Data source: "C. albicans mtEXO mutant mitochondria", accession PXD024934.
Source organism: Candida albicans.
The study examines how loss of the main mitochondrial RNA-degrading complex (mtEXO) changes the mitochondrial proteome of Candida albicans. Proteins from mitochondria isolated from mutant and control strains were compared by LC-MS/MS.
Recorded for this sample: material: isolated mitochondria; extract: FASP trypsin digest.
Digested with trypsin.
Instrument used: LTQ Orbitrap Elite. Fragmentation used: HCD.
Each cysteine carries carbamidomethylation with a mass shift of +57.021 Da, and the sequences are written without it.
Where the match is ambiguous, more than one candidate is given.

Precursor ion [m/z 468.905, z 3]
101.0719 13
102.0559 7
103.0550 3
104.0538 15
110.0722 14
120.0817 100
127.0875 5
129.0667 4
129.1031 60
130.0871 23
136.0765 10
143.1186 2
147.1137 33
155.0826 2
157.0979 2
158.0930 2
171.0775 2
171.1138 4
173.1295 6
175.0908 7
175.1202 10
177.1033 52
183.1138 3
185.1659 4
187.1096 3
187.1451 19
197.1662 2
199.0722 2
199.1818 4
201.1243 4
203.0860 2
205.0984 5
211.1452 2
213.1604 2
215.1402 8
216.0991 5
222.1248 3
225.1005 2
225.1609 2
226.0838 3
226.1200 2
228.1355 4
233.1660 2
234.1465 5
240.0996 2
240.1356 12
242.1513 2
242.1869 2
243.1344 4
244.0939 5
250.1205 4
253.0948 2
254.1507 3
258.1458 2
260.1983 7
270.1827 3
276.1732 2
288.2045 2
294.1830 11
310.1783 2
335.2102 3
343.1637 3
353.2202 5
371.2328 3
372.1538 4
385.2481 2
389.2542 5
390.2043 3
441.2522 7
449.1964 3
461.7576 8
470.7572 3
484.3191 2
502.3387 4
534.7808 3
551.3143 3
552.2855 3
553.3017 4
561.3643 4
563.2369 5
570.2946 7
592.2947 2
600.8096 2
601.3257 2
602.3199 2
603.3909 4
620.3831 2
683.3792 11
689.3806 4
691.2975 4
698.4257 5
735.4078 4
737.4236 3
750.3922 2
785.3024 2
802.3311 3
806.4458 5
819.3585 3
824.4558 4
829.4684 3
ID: GFNEQMHSTLLK - very high, 99%
Formula: C61H97N17O19S | Explained intensity: 59% | Backbone bonds with an ion: 7 of 11 | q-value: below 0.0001 | Order not fixed by the main ion series: G1-F2, N3-Q5, S8-T9
Ions assigned: Imm-F (120.0817), y1-H2O (129.1031), a2 (177.1033), y1 (147.1137), y1-NH3 (130.0871), y3++ (187.1451), Imm-M (104.0538), Imm-H (110.0722), Imm-Q (101.0719), internal-TL (215.1402), y2 (260.1983), Imm-E (102.0559), internal-NE (244.0939), internal-NE-CO (216.0991), y6 (698.4257), b2 (205.0984), y5 (561.3643), internal-NEQ (372.1538), y8-NH3++ (470.7572), internal-NE-H2O (226.0838), y7 (829.4684), y9-H2O++ (534.7808), internal-HS (225.1005), y10++ (600.8096), y2-H2O (242.1869), y10-NH3++ (592.2947)